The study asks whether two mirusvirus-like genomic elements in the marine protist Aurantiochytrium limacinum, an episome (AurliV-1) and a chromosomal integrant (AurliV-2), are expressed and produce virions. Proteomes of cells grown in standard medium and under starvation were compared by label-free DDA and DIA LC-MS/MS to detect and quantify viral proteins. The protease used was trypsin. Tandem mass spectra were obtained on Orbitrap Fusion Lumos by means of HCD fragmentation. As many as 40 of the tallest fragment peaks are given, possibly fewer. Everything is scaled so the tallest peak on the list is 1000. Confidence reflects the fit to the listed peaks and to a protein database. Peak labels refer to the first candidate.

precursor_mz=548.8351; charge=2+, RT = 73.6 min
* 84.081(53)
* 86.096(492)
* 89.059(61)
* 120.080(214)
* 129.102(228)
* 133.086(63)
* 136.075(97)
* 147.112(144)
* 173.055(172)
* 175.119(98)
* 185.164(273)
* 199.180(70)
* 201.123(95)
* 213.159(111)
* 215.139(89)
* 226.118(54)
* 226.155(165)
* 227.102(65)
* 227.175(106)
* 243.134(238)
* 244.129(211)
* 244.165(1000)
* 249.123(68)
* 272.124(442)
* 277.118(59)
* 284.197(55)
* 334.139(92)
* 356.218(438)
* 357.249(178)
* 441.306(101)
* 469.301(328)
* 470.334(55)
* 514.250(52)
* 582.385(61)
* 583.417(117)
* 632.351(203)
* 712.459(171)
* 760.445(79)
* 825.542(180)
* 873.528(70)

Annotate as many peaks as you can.
147.11  y1
244.17  y2
357.25  y3
470.33  y4
583.42  y5
712.46  y6
825.54  y7
173.06  b2
272.12  b3
514.25  b5
129.10  y1-H2O
226.16  y2-H2O
244.13  a3
185.16  internal VL-CO
199.18  internal II-CO
213.16  internal VL
215.14  internal LE-CO
227.18  internal II
243.13  internal LE
356.22  internal LEI
469.30  internal LEII
84.08  imm. K-NH3
86.10  imm. L/I

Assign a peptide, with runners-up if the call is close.
- DGVLEIIIPK (confidence 0.99)